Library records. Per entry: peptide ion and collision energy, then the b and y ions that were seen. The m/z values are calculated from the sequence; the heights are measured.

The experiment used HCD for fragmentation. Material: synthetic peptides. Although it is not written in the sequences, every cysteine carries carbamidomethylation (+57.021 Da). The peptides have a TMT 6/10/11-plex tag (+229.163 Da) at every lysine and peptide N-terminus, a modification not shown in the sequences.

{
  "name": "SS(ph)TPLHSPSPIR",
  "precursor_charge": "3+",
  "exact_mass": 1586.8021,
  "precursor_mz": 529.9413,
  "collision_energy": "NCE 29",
  "ions": [
  {"productMz": 175.119, "rel": 30, "label": "y1"},
  {"productMz": 285.174, "rel": 3, "label": "y5^2"},
  {"productMz": 317.202, "rel": 2, "label": "b1"},
  {"productMz": 385.256, "rel": 4, "label": "y3"},
  {"productMz": 397.219, "rel": 33, "label": "y7^2"},
  {"productMz": 466.726, "rel": 32, "label": "b6^2"},
  {"productMz": 484.201, "rel": 4, "label": "b2"},
  {"productMz": 502.288, "rel": 13, "label": "y9^2"},
  {"productMz": 510.242, "rel": 24, "label": "b7^2"},
  {"productMz": 552.812, "rel": 8, "label": "y10^2"},
  {"productMz": 569.341, "rel": 100, "label": "y5"},
  {"productMz": 585.248, "rel": 7, "label": "b3"},
  {"productMz": 656.373, "rel": 66, "label": "y6"},
  {"productMz": 793.432, "rel": 12, "label": "y7"},
  {"productMz": 795.385, "rel": 19, "label": "b5"},
  {"productMz": 906.516, "rel": 2, "label": "y8"}
]
}

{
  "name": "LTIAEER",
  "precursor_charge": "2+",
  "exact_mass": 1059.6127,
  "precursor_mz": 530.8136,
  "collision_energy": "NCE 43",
  "ions": [
  {"productMz": 175.119, "rel": 100, "label": "y1"},
  {"productMz": 304.162, "rel": 65, "label": "y2"},
  {"productMz": 343.254, "rel": 25, "label": "b1"},
  {"productMz": 433.204, "rel": 2, "label": "y3"},
  {"productMz": 444.302, "rel": 36, "label": "b2"},
  {"productMz": 504.241, "rel": 4, "label": "y4"},
  {"productMz": 557.386, "rel": 22, "label": "b3"},
  {"productMz": 617.325, "rel": 3, "label": "y5"},
  {"productMz": 628.423, "rel": 19, "label": "b4"},
  {"productMz": 718.373, "rel": 8, "label": "y6"},
  {"productMz": 757.466, "rel": 9, "label": "b5"}
]
}

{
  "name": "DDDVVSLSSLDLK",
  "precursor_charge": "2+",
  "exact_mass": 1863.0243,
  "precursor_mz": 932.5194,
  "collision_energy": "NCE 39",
  "ions": [
  {"productMz": 345.197, "rel": 21, "label": "b1"},
  {"productMz": 376.276, "rel": 48, "label": "y1"},
  {"productMz": 460.224, "rel": 33, "label": "b2"},
  {"productMz": 489.360, "rel": 79, "label": "y2"},
  {"productMz": 575.251, "rel": 100, "label": "b3"},
  {"productMz": 604.387, "rel": 13, "label": "y3"},
  {"productMz": 674.319, "rel": 32, "label": "b4"},
  {"productMz": 717.471, "rel": 5, "label": "y4"},
  {"productMz": 773.388, "rel": 22, "label": "b5"},
  {"productMz": 804.503, "rel": 7, "label": "y5"},
  {"productMz": 860.420, "rel": 14, "label": "b6"},
  {"productMz": 891.535, "rel": 11, "label": "y6"},
  {"productMz": 973.504, "rel": 5, "label": "b7"},
  {"productMz": 1004.619, "rel": 4, "label": "y7"},
  {"productMz": 1060.536, "rel": 4, "label": "b8"},
  {"productMz": 1091.651, "rel": 10, "label": "y8"},
  {"productMz": 1147.568, "rel": 2, "label": "b9"},
  {"productMz": 1190.719, "rel": 4, "label": "y9"},
  {"productMz": 1289.788, "rel": 3, "label": "y10"},
  {"productMz": 1375.679, "rel": 3, "label": "b11"}
]
}

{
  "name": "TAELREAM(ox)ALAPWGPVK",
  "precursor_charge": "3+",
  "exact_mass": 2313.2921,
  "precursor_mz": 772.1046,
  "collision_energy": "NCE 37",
  "ions": [
  {"productMz": 286.702, "rel": 12, "label": "y3^2"},
  {"productMz": 315.213, "rel": 2, "label": "y4^2"},
  {"productMz": 331.218, "rel": 6, "label": "b1"},
  {"productMz": 376.276, "rel": 58, "label": "y1"},
  {"productMz": 400.745, "rel": 6, "label": "b5^2"},
  {"productMz": 402.255, "rel": 5, "label": "b2"},
  {"productMz": 408.252, "rel": 4, "label": "y5^2"},
  {"productMz": 456.779, "rel": 24, "label": "y6^2"},
  {"productMz": 465.266, "rel": 4, "label": "b6^2"},
  {"productMz": 475.344, "rel": 8, "label": "y2"},
  {"productMz": 500.785, "rel": 3, "label": "b7^2"},
  {"productMz": 531.298, "rel": 18, "label": "b3"},
  {"productMz": 572.397, "rel": 54, "label": "y3"},
  {"productMz": 574.303, "rel": 6, "label": "b8^2"},
  {"productMz": 609.821, "rel": 14, "label": "b9^2"},
  {"productMz": 629.418, "rel": 100, "label": "y4"},
  {"productMz": 644.382, "rel": 7, "label": "b4"},
  {"productMz": 666.363, "rel": 20, "label": "b10^2"},
  {"productMz": 701.882, "rel": 24, "label": "b11^2"},
  {"productMz": 800.483, "rel": 2, "label": "b5"},
  {"productMz": 815.498, "rel": 25, "label": "y5"},
  {"productMz": 843.448, "rel": 2, "label": "b13^2"},
  {"productMz": 871.958, "rel": 4, "label": "b14^2"},
  {"productMz": 892.508, "rel": 2, "label": "y14^2"},
  {"productMz": 912.550, "rel": 57, "label": "y6"},
  {"productMz": 929.525, "rel": 1, "label": "b6"},
  {"productMz": 970.019, "rel": 1, "label": "b16^2"},
  {"productMz": 983.588, "rel": 13, "label": "y7"},
  {"productMz": 992.548, "rel": 1, "label": "y16^2"},
  {"productMz": 1000.562, "rel": 2, "label": "b7"},
  {"productMz": 1096.672, "rel": 2, "label": "y8"},
  {"productMz": 1167.709, "rel": 2, "label": "y9"},
  {"productMz": 1218.635, "rel": 1, "label": "b9"},
  {"productMz": 1331.719, "rel": 3, "label": "b10"},
  {"productMz": 1402.756, "rel": 5, "label": "b11"},
  {"productMz": 1939.031, "rel": 1, "label": "b16"}
]
}

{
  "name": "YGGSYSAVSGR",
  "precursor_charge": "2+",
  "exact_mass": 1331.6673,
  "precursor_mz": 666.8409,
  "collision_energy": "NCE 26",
  "ions": [
  {"productMz": 175.119, "rel": 44, "label": "y1"},
  {"productMz": 232.140, "rel": 8, "label": "y2"},
  {"productMz": 319.172, "rel": 11, "label": "y3"},
  {"productMz": 393.234, "rel": 75, "label": "b1"},
  {"productMz": 418.241, "rel": 7, "label": "y4"},
  {"productMz": 450.255, "rel": 17, "label": "b2"},
  {"productMz": 507.276, "rel": 8, "label": "b3"},
  {"productMz": 576.310, "rel": 12, "label": "y6"},
  {"productMz": 594.308, "rel": 13, "label": "b4"},
  {"productMz": 739.373, "rel": 13, "label": "y7"},
  {"productMz": 757.372, "rel": 12, "label": "b5"},
  {"productMz": 826.405, "rel": 21, "label": "y8"},
  {"productMz": 844.404, "rel": 17, "label": "b6"},
  {"productMz": 883.427, "rel": 13, "label": "y9"},
  {"productMz": 915.441, "rel": 59, "label": "b7"},
  {"productMz": 940.448, "rel": 100, "label": "y10"},
  {"productMz": 1014.509, "rel": 63, "label": "b8"},
  {"productMz": 1101.541, "rel": 23, "label": "b9"},
  {"productMz": 1158.563, "rel": 24, "label": "b10"}
]
}